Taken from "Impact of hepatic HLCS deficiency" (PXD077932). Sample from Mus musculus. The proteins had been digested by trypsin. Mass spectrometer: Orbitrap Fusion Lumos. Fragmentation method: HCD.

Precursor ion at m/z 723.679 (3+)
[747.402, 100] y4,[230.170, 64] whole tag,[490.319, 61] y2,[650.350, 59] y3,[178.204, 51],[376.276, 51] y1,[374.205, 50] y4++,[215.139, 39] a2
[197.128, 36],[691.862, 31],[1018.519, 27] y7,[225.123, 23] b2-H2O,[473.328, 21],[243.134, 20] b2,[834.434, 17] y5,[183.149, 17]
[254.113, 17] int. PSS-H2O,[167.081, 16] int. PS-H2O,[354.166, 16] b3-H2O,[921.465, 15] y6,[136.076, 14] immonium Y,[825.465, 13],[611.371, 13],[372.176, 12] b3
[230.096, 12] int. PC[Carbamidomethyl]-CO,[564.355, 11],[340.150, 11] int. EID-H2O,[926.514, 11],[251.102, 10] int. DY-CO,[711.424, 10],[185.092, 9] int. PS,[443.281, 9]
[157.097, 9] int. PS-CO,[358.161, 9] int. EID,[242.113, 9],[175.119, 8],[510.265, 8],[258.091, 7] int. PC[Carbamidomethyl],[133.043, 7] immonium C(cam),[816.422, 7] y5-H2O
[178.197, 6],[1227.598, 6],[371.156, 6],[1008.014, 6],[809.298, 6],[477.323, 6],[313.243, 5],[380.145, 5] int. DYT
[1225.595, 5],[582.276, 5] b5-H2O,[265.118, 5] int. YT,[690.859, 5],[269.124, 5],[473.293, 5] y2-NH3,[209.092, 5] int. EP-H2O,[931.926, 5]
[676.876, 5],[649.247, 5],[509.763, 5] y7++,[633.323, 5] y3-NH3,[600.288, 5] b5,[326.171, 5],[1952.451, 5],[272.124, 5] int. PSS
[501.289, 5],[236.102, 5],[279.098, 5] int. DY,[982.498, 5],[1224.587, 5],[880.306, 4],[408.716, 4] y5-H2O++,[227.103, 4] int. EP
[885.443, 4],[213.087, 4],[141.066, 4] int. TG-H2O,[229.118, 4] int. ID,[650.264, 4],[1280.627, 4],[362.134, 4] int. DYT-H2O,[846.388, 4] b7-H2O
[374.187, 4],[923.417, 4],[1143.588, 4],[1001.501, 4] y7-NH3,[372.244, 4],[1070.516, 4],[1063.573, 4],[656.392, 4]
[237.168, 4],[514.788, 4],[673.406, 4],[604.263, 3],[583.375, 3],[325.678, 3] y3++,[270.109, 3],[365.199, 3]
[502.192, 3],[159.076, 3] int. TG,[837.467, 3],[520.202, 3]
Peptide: EIEIDYTGTEPSSPC[Carbamidomethyl]NK[TMT6plex]
Certainty: 99%
Modified residues: carbamidomethylation on C15 and a TMT 6/10/11-plex tag on K17
Formula: C89[13C]4H146N21[15N]O35S
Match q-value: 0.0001
Source protein: Cell cycle control protein 50A (Tmem30a, Q8VEK0)
Observed mass: 2168.015 Da